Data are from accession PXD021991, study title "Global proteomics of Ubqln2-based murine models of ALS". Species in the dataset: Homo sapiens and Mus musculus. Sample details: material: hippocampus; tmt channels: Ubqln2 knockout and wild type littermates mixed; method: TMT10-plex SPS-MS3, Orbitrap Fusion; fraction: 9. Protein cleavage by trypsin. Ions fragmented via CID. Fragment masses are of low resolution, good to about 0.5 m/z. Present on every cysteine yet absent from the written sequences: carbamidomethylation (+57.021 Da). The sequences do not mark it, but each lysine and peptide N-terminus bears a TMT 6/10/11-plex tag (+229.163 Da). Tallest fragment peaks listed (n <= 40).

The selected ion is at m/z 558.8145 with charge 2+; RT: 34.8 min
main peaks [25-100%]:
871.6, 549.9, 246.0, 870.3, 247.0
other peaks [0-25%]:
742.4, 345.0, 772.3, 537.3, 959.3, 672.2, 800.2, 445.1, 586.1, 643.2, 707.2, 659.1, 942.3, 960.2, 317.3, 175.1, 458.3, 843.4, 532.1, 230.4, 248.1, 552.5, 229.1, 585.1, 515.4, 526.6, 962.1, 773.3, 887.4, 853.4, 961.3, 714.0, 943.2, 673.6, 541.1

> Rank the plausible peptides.
1) DLGAGVEAR - near certain

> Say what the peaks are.
y1 = 175.1, y2 = 246.0, a1 = 317.3, b1 = 345.0, b2 = 458.3, b3 = 515.4, prec-H2O++ = 549.9, y6-NH3 = 585.1, b4 = 586.1, b5 = 643.2, y7 = 659.1, b6 = 742.4, y8 = 772.3, y8 M+1 = 773.3, a7 = 843.4, b7-H2O = 853.4, b7 = 871.6, b8 = 942.3, b8 M+1 = 943.2

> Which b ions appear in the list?
b1, b2, b3, b4, b5, b6, b7 and b8.

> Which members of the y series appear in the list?
y1, y2, y7 and y8.

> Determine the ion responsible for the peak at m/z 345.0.
m/z 345.0: b1, the first residue (D), charge 1+.